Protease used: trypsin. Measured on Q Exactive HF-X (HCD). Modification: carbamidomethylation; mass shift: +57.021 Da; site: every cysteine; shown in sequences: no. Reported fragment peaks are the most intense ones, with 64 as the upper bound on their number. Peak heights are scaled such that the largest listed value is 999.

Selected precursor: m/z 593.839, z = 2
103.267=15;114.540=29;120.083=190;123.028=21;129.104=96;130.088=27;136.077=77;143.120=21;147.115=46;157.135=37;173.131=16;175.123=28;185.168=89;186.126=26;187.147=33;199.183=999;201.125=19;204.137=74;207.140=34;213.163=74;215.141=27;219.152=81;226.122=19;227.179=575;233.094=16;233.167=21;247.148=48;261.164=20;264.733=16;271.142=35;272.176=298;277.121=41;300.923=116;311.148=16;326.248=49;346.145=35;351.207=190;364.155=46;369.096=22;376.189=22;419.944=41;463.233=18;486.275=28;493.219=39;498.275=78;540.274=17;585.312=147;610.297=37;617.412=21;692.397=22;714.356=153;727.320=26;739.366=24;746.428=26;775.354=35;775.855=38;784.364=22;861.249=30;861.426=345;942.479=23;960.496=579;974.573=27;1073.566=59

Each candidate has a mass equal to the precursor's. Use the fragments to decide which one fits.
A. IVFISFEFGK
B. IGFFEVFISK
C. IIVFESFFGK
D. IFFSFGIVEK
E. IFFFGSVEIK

IIVFESFFGK (C). Matched b and y fragment ions: 6 for A, 2 for B, 10 for C, 4 for D and 3 for E.

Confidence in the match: near certain
Ions assigned: 147.115 y1; 204.137 y2; 351.207 y3; 498.275 y4; 585.312 y5; 714.356 y6; 861.426 y7; 960.496 y8; 227.179 b2; 326.248 b3; 129.104 y1-H2O; 130.088 y1-NH3; 186.126 y2-H2O; 942.479 y8-H2O; 199.183 a2; 185.168 int(IV-CO); 213.163 int(IV); 219.152 int(VF-CO); 247.148 int(VF); 277.121 int(FE); 346.145 int(FES-H2O); 364.155 int(FES); 376.189 int(VFE); 120.083 imm. F